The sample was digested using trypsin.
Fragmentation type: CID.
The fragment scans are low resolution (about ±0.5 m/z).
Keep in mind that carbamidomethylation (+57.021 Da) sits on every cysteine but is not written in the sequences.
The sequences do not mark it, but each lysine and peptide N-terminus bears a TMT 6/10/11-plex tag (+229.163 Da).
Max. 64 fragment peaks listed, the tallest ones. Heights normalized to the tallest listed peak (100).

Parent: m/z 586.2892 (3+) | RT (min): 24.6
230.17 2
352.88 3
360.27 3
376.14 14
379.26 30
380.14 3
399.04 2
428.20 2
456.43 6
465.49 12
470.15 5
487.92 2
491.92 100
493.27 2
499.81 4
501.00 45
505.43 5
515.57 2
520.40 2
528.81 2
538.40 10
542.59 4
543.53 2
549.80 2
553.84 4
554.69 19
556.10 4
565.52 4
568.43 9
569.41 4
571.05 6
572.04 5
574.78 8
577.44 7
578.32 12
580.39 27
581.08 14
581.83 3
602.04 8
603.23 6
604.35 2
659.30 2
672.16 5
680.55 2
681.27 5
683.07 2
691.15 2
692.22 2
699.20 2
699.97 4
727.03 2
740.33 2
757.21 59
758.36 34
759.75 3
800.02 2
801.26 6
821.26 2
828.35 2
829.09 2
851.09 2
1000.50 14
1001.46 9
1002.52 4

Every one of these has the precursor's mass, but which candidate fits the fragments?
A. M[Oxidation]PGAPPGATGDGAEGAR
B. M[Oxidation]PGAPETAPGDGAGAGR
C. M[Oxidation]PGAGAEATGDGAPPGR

It is B, M[Oxidation]PGAPETAPGDGAGAGR. Matched fragment ions of the b and y series: 4 for A, 12 for B and 6 for C.

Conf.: 98%
Peak identities: 360.27: y4, 757.21: y9, 379.26: y9 2+, 465.49: y11 2+ +TA, 578.32: y13 2+ +PE, 1000.50: b8, 501.00: b8 2+, 470.15: y6-H2O, 681.27: b5-H2O, 491.92: b8-H2O 2+, 580.39: precursor-H2O 3+, 758.36: y9 isotope, 1001.46: b8 isotope